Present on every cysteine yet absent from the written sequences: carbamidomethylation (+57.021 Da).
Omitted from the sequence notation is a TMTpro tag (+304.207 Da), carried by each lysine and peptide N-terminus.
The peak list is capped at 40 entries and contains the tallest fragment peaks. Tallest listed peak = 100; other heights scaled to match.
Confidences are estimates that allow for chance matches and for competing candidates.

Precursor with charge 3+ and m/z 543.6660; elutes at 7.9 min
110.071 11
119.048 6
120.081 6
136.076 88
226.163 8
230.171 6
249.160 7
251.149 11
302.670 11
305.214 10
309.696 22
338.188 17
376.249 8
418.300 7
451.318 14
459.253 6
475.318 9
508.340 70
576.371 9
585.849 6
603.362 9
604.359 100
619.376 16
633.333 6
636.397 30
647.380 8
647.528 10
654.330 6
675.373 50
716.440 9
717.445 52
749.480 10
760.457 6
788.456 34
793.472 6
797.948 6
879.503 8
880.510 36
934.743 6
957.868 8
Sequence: AVEIYIQGK
Conf.: very strong, 99%
Chemical formula: C63[13C]14H127N13[15N]4O20; Calculated monoisotopic mass: 1627.9794 Da; Matched intensity: 62%; Backbone bonds with an ion: 8 of 8; Species: Homo sapiens; Order not fixed by the main ion series: none
Fragment matches: 136.08 [immonium Y], 226.16 [y1^2], 305.21 [tag ion], 376.25 [b1], 451.32 [y1], 475.32 [b2], 508.34 [y2], 576.37 [a3], 604.36 [b3], 619.38 [y3-NH3], 636.40 [y3], 717.45 [b4], 749.48 [y4], 880.51 [b5]

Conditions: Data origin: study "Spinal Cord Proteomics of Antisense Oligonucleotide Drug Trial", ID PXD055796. Organism: Homo sapiens. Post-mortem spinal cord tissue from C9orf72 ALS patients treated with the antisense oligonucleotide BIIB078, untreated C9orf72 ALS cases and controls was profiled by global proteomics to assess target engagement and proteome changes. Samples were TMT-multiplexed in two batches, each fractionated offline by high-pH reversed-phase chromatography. The sample: run type: fraction series; material: spinal cord tissue; extract: high-pH reversed-phase peptide fraction; fraction: 05. For digestion, trypsin was used. Instrument = Orbitrap Astral; fragmentation = HCD.